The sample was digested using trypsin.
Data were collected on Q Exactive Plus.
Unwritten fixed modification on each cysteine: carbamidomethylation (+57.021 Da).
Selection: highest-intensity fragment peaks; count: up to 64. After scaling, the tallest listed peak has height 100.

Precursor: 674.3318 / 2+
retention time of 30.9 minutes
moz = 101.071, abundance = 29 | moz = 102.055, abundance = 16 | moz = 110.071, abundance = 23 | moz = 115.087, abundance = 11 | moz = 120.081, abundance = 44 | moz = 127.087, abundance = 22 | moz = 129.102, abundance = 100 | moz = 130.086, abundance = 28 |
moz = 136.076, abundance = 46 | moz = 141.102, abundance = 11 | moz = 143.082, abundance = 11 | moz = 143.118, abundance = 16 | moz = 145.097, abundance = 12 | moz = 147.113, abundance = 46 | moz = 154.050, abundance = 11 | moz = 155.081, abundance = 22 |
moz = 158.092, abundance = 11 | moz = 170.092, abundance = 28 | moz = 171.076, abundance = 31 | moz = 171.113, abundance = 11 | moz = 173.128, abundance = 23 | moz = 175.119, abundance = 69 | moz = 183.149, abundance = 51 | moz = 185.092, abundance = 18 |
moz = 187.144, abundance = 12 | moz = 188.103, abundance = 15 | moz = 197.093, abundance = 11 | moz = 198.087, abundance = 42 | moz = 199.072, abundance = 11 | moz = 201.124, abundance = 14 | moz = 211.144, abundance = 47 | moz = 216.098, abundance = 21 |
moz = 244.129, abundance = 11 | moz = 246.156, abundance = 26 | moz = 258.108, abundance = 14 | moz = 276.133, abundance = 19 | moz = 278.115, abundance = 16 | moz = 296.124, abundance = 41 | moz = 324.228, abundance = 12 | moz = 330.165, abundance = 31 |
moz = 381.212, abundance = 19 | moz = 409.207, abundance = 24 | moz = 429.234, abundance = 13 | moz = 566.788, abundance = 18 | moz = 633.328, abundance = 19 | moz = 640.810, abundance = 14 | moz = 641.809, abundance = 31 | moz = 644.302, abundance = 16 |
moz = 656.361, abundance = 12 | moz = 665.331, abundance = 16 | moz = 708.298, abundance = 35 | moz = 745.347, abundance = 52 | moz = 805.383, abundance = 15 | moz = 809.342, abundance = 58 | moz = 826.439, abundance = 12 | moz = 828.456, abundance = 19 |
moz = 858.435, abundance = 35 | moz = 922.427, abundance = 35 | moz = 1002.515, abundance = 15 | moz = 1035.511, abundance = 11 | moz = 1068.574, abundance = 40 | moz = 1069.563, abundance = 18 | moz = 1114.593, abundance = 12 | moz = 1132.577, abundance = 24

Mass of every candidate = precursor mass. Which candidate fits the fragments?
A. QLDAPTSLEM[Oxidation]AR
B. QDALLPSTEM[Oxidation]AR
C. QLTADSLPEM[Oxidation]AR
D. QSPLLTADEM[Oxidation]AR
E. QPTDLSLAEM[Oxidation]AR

Answer: D

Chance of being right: 99%
Fragment assignments:
y1: 175.119
y7: 809.342
y7-CH4SO: 745.347
b2-H2O: 198.087
b3-NH3: 296.124
y10-CH4SO: 1068.574
y8-CH4SO: 858.435
y6: 708.298
y8: 922.427
a1: 101.071
y2: 246.156
y10: 1132.577
b4-NH3: 409.207
b2: 216.098
y10 2+: 566.788
parent-H2O 2+: 665.331
y6-CH4SO: 644.302
Imm-E: 102.055
a2: 188.103
internal-PLL: 324.228
b8: 826.439
y1-NH3: 158.092
y9: 1035.511
b2-NH3: 199.072